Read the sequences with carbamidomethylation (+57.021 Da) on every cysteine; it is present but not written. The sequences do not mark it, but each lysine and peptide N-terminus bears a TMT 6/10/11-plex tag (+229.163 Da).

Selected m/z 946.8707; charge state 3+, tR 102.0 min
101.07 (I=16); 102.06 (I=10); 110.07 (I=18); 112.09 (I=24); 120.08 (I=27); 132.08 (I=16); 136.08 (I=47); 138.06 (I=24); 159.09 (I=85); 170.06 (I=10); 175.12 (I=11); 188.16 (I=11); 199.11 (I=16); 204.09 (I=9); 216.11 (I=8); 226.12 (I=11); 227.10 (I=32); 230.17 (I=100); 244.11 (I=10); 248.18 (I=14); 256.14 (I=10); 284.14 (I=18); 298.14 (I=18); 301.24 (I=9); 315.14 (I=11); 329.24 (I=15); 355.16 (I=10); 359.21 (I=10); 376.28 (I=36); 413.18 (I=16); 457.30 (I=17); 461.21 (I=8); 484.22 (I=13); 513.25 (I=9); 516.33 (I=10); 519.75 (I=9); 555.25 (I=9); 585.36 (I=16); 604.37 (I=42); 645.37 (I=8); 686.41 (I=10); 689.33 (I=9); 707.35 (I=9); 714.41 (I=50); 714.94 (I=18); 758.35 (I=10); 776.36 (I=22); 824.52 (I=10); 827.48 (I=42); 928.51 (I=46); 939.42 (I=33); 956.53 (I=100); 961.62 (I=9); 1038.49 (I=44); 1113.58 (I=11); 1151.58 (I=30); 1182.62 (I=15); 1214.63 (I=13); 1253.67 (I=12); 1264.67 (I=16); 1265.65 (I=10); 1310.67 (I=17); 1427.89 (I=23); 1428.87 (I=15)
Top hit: ESENSYVILFPQLQKPMK
P(correct): 0.99
Mods: only the fixed ones
Molecular formula: C122[13C]12H215N26[15N]3O35S
Theoretical neutral mass: 2837.5970 Da
Precursor error: -2.4 ppm
Intensity explained: 36%
Order not fixed by the main ion series: S2-N4, P11-Q14, P16-M17
Annotated peaks: 376.28 -> y1+, 604.37 -> y3+, 961.62 -> y4+, 1427.89 -> y8+, 359.21 -> b1+, 689.33 -> b4+, 776.36 -> b5+, 939.42 -> b6+, 1038.49 -> b7+, 1151.58 -> b8+, 1264.67 -> b9+, 758.35 -> b5-H2O+, 824.52 -> internal PQLQK, 101.07 -> imm. Q, 102.06 -> imm. E, 120.08 -> imm. F, 136.08 -> imm. Y, 230.17 -> whole tag

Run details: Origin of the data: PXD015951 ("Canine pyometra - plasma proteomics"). Material from Canis lupus familiaris was analysed. Recorded for this sample: material: blood plasma. Digest: trypsin. Instrument | Q Exactive Plus.